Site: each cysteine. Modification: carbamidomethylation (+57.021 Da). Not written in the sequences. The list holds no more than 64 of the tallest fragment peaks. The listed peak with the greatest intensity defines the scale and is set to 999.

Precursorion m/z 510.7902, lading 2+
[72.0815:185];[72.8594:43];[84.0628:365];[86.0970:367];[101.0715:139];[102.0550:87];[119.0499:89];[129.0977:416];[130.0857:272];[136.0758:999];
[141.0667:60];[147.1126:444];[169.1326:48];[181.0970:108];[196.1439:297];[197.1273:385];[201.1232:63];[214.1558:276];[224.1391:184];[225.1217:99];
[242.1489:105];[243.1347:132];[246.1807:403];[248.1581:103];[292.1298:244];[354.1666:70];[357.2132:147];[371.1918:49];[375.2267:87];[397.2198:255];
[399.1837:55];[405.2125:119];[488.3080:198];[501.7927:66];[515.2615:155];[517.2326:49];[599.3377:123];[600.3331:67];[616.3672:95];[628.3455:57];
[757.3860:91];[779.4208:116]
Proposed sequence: QLYQLEVK
Estimated probability: 70%
Close rivals: QIYQLEVK, 30%
Neutral mass: 1019.566 Da
Assignments for the first candidate: 147.1126 = y1, 246.1807 = y2, 375.2267 = y3, 488.3080 = y4, 616.3672 = y5, 779.4208 = y6, 242.1489 = b2, 405.2125 = b3, 130.0857 = y1-NH3, 357.2132 = y3-H2O, 599.3377 = y5-NH3, 224.1391 = b2-H2O, 225.1217 = b2-NH3, 515.2615 = b4-H2O, 628.3455 = b5-H2O, 757.3860 = b6-H2O, 101.0715 = a1, 214.1558 = a2, 243.1347 = int. LE, 292.1298 = int. YQ, 371.1918 = int. QLE, 72.0815 = immonium V, 86.0970 = immonium L/I, 102.0550 = immonium E, 136.0758 = immonium Y

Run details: In terms of species, the sample is from Streptococcus pneumoniae TIGR4. Experimental condition: strain: TIGR4; material: purified 70S ribosome; genotype: wild type; extract: in-gel trypsin digest, three gel slices. For digestion, trypsin was used. Instrument: Q Exactive HF.